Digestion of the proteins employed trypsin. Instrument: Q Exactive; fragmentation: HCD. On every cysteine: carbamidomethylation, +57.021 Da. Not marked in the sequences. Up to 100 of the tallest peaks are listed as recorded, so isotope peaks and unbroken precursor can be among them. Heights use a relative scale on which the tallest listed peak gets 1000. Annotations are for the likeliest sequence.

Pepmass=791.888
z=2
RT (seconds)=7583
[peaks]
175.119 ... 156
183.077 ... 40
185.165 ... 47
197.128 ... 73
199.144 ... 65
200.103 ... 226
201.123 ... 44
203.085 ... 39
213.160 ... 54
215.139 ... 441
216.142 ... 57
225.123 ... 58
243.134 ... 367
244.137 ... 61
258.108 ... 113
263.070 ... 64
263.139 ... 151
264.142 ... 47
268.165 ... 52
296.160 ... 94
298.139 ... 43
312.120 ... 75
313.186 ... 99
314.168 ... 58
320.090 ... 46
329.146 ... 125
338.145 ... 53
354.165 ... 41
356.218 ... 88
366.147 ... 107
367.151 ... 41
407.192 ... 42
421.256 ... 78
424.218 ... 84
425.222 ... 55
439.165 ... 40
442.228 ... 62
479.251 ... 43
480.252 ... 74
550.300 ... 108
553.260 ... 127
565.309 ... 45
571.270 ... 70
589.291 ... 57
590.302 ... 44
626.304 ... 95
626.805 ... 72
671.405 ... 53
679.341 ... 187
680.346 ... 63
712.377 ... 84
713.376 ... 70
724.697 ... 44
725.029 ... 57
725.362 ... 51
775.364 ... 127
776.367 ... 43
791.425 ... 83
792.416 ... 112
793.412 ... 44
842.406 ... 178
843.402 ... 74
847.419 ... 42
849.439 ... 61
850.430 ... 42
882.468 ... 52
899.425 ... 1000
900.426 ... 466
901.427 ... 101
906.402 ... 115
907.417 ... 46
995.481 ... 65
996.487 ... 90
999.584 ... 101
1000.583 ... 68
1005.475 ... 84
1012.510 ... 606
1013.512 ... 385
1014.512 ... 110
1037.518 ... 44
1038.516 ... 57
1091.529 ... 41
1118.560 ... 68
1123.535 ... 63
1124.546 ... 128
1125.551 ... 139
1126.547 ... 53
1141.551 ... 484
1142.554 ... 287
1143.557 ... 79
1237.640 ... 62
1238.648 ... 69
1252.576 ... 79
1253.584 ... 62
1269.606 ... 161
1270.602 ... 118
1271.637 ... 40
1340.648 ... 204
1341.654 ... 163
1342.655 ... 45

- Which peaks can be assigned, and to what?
  175.119 y(1), 200.103 int(AQ), 215.139 a(2), 216.142 a(2) isotope, 225.123 b(2)-H2O, 243.134 b(2), 244.137 b(2) isotope, 258.108 int(QE), 296.160 b(3)-H2O, 313.186 int(LAQ), 314.168 b(3), 329.146 int(AQE), 421.256 y(3), 424.218 b(4)-H2O, 442.228 b(4), 550.300 y(4), 553.260 b(5)-H2O, 571.270 b(5), 626.304 y(10)-H2O++, 626.805 y(10)-H2O++ isotope, 679.341 y(5), 680.346 y(5) isotope, 842.406 y(6), 843.402 y(6) isotope, 899.425 y(7), 900.426 y(7) isotope, 901.427 y(7) 2nd isotope, 995.481 y(8)-NH3, 1012.510 y(8), 1013.512 y(8) isotope, 1014.512 y(8) 2nd isotope, 1123.535 y(9)-H2O, 1141.551 y(9), 1142.554 y(9) isotope, 1143.557 y(9) 2nd isotope, 1252.576 y(10)-NH3, 1253.584 y(10)-NH3 isotope, 1269.606 y(10), 1270.602 y(10) isotope, 1340.648 y(11), 1341.654 y(11) isotope, 1342.655 y(11) 2nd isotope

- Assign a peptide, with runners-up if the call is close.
  ELAQELGYEEFVR
Match probability: 99%